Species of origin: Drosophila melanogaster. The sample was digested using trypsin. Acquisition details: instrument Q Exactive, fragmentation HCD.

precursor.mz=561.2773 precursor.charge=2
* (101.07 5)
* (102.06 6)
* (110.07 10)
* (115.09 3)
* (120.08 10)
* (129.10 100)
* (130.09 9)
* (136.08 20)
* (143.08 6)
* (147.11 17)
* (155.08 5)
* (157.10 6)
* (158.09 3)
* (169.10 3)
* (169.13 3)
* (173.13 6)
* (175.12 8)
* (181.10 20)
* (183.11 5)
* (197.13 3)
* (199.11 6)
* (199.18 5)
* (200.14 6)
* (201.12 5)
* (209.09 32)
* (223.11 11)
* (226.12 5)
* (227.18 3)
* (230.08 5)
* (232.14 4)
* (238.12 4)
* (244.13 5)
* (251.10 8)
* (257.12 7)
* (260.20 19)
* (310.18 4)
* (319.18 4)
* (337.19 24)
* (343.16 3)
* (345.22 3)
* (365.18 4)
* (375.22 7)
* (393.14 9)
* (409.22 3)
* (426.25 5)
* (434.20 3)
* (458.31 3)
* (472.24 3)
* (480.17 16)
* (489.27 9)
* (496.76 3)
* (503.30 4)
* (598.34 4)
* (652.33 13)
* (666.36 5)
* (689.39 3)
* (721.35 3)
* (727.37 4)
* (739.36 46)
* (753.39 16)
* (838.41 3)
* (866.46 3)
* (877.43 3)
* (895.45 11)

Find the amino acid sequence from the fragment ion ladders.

Converting the precursor at m/z 561.2773 (2+) to neutral mass gives 1120.540 Da.

y ions read from the C-terminal end; the starting point is water plus a proton (19.018):
y1 147.11: +128.09 = K
y2 260.20: +113.09 = L/I
y3 375.22: +115.02 = D
y4 489.27: +114.05 = N
y5 652.33: +163.06 = Y
y6 739.36: +87.03 = S
y(n) 895.45: +156.09 = a gap, perhaps R, or G + V
Subtract the last y ion from the whole peptide (MH+): 226.10 = a gap, perhaps E + P

Sequence with mass gaps: <226.10><156.09>SYNDLK. L stands for leucine or isoleucine, which have the same mass.

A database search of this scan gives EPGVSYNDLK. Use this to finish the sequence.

226.10 = EP (calculated 226.095)
156.09 = GV (calculated 156.090)
The peptide's calculated mass is 1120.540 Da.

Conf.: 99%
Explained peaks:
- y1-H2O, 129.10
- y6, 739.36
- b2-H2O, 209.09
- imm(Y), 136.08
- y2, 260.20
- y1, 147.11
- internal SYND, 480.17
- y5, 652.33
- y8, 895.45
- internal YND, 393.14
- y4, 489.27
- y1-NH3, 130.09
- y3, 375.22
- a2, 199.11
- a1, 102.06
- internal GVS, 244.13
- internal GVS-H2O, 226.12
- b4-H2O, 365.18
- y9++, 496.76
- y4-NH3, 472.24
- y6-H2O, 721.35
- internal NDL, 343.16